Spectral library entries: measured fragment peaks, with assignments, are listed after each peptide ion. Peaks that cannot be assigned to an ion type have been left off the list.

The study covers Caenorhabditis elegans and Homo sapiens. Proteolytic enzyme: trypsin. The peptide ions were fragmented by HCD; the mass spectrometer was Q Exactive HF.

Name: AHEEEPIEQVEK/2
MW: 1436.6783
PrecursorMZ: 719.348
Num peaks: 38
101.071 8 immonium Q
102.055 6 immonium E
110.072 25 immonium H
129.102 23 y1-H2O
130.087 14 y1-NH3
147.113 33 y1
181.110 24 a2
183.149 6 int PI-CO
200.139 7 int QV-CO
209.104 100 b2
211.145 4 int PI
228.134 5 int QV
240.097 5 int EQ-H2O
258.109 7 int EQ
258.145 14 y2-H2O
267.109 7 int HE
276.156 12 y2
320.134 4 b3-H2O
338.146 32 b3
340.189 8 int EPI
357.175 4 int EQV
375.222 8 y3
467.188 13 b4
486.260 5 y8++
503.284 10 y4
525.194 5 int HEEE
578.215 3 b5-H2O
596.232 15 b5
632.323 9 y5
683.827 16 y11++
806.367 7 b7
842.465 25 y7
935.412 5 b8
971.504 5 y8
1063.476 7 b9
1100.547 11 y9
1211.583 4 y10-H2O
1229.592 21 y10
Estimated confidence: firm

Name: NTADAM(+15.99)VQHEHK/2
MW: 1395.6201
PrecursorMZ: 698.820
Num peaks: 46
101.071 7 immonium Q
110.072 23 immonium H
129.103 23 y1-H2O
130.087 13 y1-NH3
147.113 28 y1
188.103 71 a2
198.088 29 b2-H2O
199.071 11 b2-NH3
216.098 100 b2
249.099 7 int HE-H2O
258.108 7 int ADA
266.161 18 y2-H2O
267.109 14 int HE
269.125 18 b3-H2O
270.108 11 b3-NH3
284.172 43 y2
287.135 11 b3
288.118 10 int TAD
384.150 11 b4-H2O
385.135 10 b4-NH3
402.162 12 b4
413.214 12 y3
466.240 11 y8-CH4SO++
498.242 11 y8++
523.755 8 y9-CH4SO++
532.269 7 y4-H2O
550.274 37 y4
555.754 9 y9++
559.274 10 y10-CH4SO++
591.273 17 y10++
609.799 8 y11-CH4SO++
641.799 8 y11++
660.322 11 y5-H2O
661.308 12 y5-NH3
666.820 12 prec-CH4SO++
678.332 17 y5
690.308 8 prec-NH3++
777.402 22 y6
860.439 15 y7-CH4SO
924.437 10 y7
931.479 21 y8-CH4SO
995.473 16 y8
1046.505 30 y9-CH4SO
1110.501 23 y9
1117.539 26 y10-CH4SO
1181.542 19 y10
Estimated confidence: firm

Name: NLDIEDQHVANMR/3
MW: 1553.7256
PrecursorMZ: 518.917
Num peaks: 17
110.072 55 immonium H
175.119 33 y1
200.139 100 a2
211.108 16 b2-NH3
228.134 27 b2
364.188 16 y6++
419.706 21 y7-NH3++
485.730 12 y8++
491.239 65 y4
541.246 11 y9-H2O++
550.254 17 y9++
590.308 43 y5
664.305 10 y11++
727.369 29 y6
855.424 12 y7
970.455 10 y8
1099.497 10 y9
Estimated confidence: firm

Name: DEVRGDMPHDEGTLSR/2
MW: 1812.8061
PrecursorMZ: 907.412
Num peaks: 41
175.119 28 y1
217.082 4 a2
245.077 16 b2
245.123 6 y2-NH3
262.151 8 y2
344.144 4 b3
375.233 5 y3
428.223 7 int VRGD
483.218 6 b4-NH3
500.247 14 b4
506.246 6 y9++
533.306 26 y5
557.269 7 b5
576.743 5 b10++
641.267 5 b11++
644.330 5 y6-H2O
655.269 5 b6-NH3
662.348 76 y6
669.772 9 b12++
672.295 62 b6
711.294 13 b13-H2O++
720.295 6 b13++
727.329 4 y13-NH3++
767.838 5 b14-H2O++
776.373 4 y14-H2O++
776.856 8 y14-NH3++
777.368 9 y7
785.376 100 y14++
803.337 16 b7
840.893 8 y15-H2O++
849.899 70 y15++
898.406 35 prec-H2O++
898.899 52 prec-NH3++
914.426 5 y8
1011.483 29 y9
1037.449 9 b9
1142.526 46 y10
1152.473 57 b10
1281.510 11 b11
1314.566 17 y12
1621.681 4 b15-H2O
Estimated confidence: firm

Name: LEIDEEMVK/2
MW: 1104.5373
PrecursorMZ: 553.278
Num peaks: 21
84.045 3 immonium E-H2O
84.081 6 immonium K-NH3
86.097 100 immonium L/I
102.055 5 immonium E
129.103 10 y1-H2O
130.087 8 y1-NH3
147.113 16 y1
215.139 31 a2
217.082 9 int DE-CO
243.134 17 b2
245.076 3 int DE
246.182 4 y2
360.160 3 int EMV
374.120 8 int DEE
377.222 5 y3
487.203 3 int EIDE
505.161 5 int DEEM
506.266 2 y4
635.304 4 y5
750.337 8 y6
863.421 11 y7
Estimated confidence: firm

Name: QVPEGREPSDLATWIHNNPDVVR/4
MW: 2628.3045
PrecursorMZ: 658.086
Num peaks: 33
199.108 5 int PE-CO
200.140 100 a2
210.124 19 b2-H2O
211.108 5 b2-NH3
227.103 7 int PE
228.134 22 b2
251.150 5 int IH
252.110 6 int HN
288.135 6 int TW
366.153 4 int HNN
373.256 25 y3
467.231 5 y8-NH3++
475.744 49 y8++
532.284 8 y9++
585.337 31 y5
601.299 7 y21++++
601.551 7 y21++++ 13C
625.322 8 y10++
675.850 8 y11++
682.352 7 y6-NH3
699.380 27 y6
711.371 7 y12++
726.033 12 y19+++
767.908 6 y13++
769.048 7 y20+++
769.386 11 y20+++ 13C
796.394 11 b7
801.401 47 y21+++
813.422 64 y7
933.453 7 y8-NH3
950.482 71 y8
1063.562 20 y9
1078.481 6 b10-NH3
Estimated confidence: firm